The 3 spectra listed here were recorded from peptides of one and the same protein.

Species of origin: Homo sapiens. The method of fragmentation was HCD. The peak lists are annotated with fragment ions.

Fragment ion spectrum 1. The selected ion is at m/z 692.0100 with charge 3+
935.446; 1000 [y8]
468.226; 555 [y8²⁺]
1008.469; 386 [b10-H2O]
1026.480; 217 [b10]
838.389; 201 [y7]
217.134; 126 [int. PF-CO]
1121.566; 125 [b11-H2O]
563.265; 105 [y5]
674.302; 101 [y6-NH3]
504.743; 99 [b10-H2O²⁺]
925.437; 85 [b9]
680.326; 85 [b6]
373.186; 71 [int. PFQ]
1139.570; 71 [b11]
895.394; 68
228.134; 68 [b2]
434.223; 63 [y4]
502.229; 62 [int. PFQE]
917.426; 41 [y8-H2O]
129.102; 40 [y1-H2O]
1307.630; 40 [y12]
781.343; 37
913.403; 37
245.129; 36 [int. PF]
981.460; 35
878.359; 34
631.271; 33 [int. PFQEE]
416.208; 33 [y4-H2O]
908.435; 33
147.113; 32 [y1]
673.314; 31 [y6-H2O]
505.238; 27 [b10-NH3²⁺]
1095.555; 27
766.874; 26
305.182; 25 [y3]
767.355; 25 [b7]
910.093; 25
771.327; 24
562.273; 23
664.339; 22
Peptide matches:
#1 INSDLHSSATIPFQEEGTK | 0.99

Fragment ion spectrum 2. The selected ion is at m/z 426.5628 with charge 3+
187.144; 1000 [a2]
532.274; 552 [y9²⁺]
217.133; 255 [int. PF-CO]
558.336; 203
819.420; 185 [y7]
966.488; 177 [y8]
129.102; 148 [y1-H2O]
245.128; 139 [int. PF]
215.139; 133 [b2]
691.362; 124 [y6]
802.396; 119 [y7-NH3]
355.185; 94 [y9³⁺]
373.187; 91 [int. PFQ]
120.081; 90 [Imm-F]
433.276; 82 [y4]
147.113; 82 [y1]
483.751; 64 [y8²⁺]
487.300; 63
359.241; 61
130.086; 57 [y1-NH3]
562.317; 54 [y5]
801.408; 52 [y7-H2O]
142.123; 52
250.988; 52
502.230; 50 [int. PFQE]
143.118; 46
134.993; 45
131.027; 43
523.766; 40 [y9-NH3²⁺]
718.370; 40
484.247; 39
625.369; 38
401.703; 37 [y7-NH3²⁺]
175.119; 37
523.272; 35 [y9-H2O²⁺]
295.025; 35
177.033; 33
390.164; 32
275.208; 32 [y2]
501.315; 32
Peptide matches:
#1 TIPFQEEGTKK | 0.99

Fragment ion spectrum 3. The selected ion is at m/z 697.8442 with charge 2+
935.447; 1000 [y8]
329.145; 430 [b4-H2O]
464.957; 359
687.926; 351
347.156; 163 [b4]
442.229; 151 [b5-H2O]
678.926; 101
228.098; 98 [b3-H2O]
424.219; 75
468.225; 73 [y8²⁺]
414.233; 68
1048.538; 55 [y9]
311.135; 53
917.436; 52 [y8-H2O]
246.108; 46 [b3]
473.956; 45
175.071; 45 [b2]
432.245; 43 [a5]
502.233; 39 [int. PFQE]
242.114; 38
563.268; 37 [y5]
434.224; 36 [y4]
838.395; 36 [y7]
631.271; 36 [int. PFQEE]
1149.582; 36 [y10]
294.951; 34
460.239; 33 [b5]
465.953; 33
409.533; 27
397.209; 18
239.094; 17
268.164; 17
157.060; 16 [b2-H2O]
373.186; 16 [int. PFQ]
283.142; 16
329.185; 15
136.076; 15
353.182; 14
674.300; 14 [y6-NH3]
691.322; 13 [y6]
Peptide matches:
#1 SSATIPFQEEGTK | 0.99

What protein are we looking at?
Connector enhancer of kinase suppressor of ras 3 (CNKSR3, Q6P9H4).

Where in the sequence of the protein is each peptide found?
INSDLHSSATIPFQEEGTK (507-525), SSATIPFQEEGTK (513-525), TIPFQEEGTKK (516-526).

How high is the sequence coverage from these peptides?
20 of its 555 residues (4%).